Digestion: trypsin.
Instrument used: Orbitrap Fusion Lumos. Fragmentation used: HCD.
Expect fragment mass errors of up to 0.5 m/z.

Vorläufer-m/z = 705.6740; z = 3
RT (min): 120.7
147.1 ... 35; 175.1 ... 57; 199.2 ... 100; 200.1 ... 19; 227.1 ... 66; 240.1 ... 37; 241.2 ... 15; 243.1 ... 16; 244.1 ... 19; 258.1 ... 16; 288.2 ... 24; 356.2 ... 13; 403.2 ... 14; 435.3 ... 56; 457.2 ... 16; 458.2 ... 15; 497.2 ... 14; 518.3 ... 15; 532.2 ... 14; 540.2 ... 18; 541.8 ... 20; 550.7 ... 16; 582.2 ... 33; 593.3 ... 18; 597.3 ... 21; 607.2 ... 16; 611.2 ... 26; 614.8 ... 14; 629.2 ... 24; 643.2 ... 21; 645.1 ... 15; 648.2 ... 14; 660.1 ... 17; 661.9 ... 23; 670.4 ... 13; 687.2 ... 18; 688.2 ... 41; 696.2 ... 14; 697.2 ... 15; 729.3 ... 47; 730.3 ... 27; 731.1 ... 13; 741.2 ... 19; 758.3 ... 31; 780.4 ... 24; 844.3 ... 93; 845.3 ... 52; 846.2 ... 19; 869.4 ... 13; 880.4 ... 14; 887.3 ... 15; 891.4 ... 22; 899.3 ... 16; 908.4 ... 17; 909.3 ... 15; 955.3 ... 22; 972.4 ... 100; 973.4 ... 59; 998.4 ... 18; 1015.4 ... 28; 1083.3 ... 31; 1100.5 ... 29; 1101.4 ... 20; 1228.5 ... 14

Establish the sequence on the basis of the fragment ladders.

The precursor at m/z 705.6740 with charge 3+ has a neutral mass of 2114.000 Da.

Series: y; read from: C-terminus; start: water plus a proton (19.018):
y1 175.1: +156.1 = R
y2 288.2: +113.1 = L/I
y3 435.3: +147.1 = F
y4 582.2: +146.9 = a mass that would fit F, or M(+15.99)
y5 729.3: +147.1 = F
y6 844.3: +115.0 = D
y7 972.4: +128.1 = K/Q
y8 1100.5: +128.1 = K/Q
y9 1228.5: +128.0 = K/Q
Subtract the last y ion from the whole peptide (MH+): 886.5 = an unread stretch

We read the b series from the N-terminus, starting from a proton (1.007):
b2 227.1: +226.1 = a mass that would fit E + P, or L/I + L/I
b3 356.2: +129.1 = E
b4 457.2: +101.0 = T
b6 629.2: +172.0 = a mass that would fit A + T, or D + G
b7 758.3: +129.1 = E
b8 887.3: +129.0 = E
b9 1015.4: +128.1 = K/Q

That gives [226.1]ET[172.0]EE(K/Q)(K/Q)(K/Q)DF[146.9]FLR; these steps do not settle the rest. Mass does not tell L from I, so L stands for either.

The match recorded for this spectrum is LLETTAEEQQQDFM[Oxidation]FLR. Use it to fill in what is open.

226.1 = LL (calculated 226.168)
172.0 = TA (calculated 172.085)
146.9 = M[Oxidation] (calculated 147.035)
Peptide mass: 2113.999 Da (calculated).

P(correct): 99%
Peaks accounted for: y1 at 175.1, y2 at 288.2, y3 at 435.3, y4 at 582.2, y5 at 729.3, y6 at 844.3, y7 at 972.4, y8 at 1100.5, y8^2 at 550.7, y9 at 1228.5, y9^2 at 614.8, y14^2 at 880.4, b2 at 227.1, b3 at 356.2, b4 at 457.2, b6 at 629.2, b7 at 758.3, b8 at 887.3, b9 at 1015.4, y7-NH3 at 955.3, y10-H2O^2 at 670.4, b5-H2O at 540.2, b6-H2O at 611.2, b9-NH3 at 998.4, a2 at 199.2, y6 isotope at 845.3, y7 isotope at 973.4, y8 isotope at 1101.4